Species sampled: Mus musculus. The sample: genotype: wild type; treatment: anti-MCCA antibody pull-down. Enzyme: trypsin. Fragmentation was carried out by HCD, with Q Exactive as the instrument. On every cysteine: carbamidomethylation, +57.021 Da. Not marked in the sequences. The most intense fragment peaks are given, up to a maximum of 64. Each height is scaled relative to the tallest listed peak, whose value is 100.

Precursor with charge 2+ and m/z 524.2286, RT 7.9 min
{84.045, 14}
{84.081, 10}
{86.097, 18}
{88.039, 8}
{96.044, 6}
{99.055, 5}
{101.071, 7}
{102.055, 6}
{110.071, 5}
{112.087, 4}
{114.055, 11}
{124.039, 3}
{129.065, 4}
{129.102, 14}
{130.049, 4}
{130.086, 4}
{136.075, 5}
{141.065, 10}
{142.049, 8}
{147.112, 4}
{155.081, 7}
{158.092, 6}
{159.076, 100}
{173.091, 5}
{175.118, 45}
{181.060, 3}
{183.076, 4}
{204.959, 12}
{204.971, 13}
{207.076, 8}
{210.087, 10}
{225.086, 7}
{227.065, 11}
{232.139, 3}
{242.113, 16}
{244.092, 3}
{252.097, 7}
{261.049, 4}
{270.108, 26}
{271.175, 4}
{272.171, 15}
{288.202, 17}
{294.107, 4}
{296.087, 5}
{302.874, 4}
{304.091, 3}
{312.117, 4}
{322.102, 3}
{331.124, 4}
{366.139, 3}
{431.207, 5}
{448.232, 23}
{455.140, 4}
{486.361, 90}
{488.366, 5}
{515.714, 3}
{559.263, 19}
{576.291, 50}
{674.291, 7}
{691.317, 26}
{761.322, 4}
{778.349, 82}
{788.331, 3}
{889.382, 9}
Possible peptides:
1. [Delta:H(2)C(2)]-DQSDQCLR: 90%
Precursor mass error: -2.3 ppm; Explained intensity: 51%; Backbone bonds with an ion: 7 of 7; From protein: Methylcrotonoyl-CoA carboxylase subunit alpha, mitochondrial (Mccc1, Q99MR8); Position in protein: 181-188; Protein's organism: Mus musculus
Marked peaks:
{84.045, 14} "Q-NH3 immonium"
{84.081, 10} "?"
{86.097, 18} "L/I immonium"
{88.039, 8} "D immonium"
{96.044, 6} "?"
{99.055, 5} "?"
{101.071, 7} "Q immonium"
{102.055, 6} "?"
{110.071, 5} "?"
{112.087, 4} "R-NH3 immonium"
{114.055, 11} "a1"
{124.039, 3} "?"
{129.065, 4} "?"
{129.102, 14} "?"
{130.049, 4} "?"
{130.086, 4} "?"
{136.075, 5} "?"
{141.065, 10} "?"
{142.049, 8} "b1"
{147.112, 4} "?"
{155.081, 7} "?"
{158.092, 6} "y1-NH3"
{159.076, 100} "?"
{173.091, 5} "?"
{175.118, 45} "y1"
{181.060, 3} "?"
{183.076, 4} "?"
{204.959, 12} "?"
{204.971, 13} "?"
{207.076, 8} "?"
{210.087, 10} "?"
{225.086, 7} "?"
{227.065, 11} "?"
{232.139, 3} "?"
{242.113, 16} "a2"
{244.092, 3} "DQ internal"
{252.097, 7} "b2-H2O"
{261.049, 4} "?"
{270.108, 26} "b2"
{271.175, 4} "y2-NH3"
{272.171, 15} "?"
{288.202, 17} "y2"
{294.107, 4} "?"
{296.087, 5} "?"
{302.874, 4} "?"
{304.091, 3} "?"
{312.117, 4} "?"
{322.102, 3} "?"
{331.124, 4} "QSD internal"
{366.139, 3} "?"
{431.207, 5} "y3-NH3"
{448.232, 23} "y3"
{455.140, 4} "b4-NH3"
{486.361, 90} "?"
{488.366, 5} "?"
{515.714, 3} "prec-NH3(2+)"
{559.263, 19} "y4-NH3"
{576.291, 50} "y4"
{674.291, 7} "y5-NH3"
{691.317, 26} "y5"
{761.322, 4} "y6-NH3"
{778.349, 82} "y6"
{788.331, 3} "?"
{889.382, 9} "y7-NH3"